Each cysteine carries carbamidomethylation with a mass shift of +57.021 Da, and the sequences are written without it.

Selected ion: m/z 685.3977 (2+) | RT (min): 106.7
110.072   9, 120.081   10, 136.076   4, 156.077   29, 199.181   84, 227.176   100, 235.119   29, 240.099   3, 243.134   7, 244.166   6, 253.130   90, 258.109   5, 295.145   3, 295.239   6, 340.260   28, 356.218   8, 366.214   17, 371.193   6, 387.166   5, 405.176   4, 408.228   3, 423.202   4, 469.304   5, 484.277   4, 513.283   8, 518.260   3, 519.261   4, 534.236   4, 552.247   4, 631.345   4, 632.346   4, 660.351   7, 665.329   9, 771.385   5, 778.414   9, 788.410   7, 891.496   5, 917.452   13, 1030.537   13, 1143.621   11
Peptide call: ILLLEQFFLPH
P(correct): 0.99
Competing matches: none
Formula: C69H104N14O15 | Explained intensity: 90% | Bonds covered: 9 of 10 | From protein: Peroxisomal sarcosine oxidase (PIPOX, Q9P0Z9) | Species: Homo sapiens
Labelled peaks: 110.072 (H immonium) | 120.081 (F immonium) | 156.077 (y1) | 199.181 (a2) | 227.176 (b2) | 235.119 (y2-H2O) | 240.099 (int EQ-H2O) | 243.134 (int LE) | 253.130 (y2) | 258.109 (int EQ) | 295.145 (int FF) | 340.260 (b3) | 356.218 (int LLE) | 366.214 (y3) | 371.193 (int LEQ) | 387.166 (int EQF-H2O) | 405.176 (int EQF) | 408.228 (int FFL) | 423.202 (int QFF) | 469.304 (int LLLE) | 484.277 (int LLEQ) | 513.283 (y4) | 518.260 (int LEQF) | 552.247 (int EQFF) | 660.351 (y5) | 771.385 (y6-NH3) | 788.410 (y6) | 917.452 (y7) | 1030.537 (y8) | 1143.621 (y9)

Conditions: The analysed material came from Homo sapiens. Experimental condition: material: kidney tissue; method: LC-MS/MS, Q Exactive HF. Spectra were acquired by HCD fragmentation.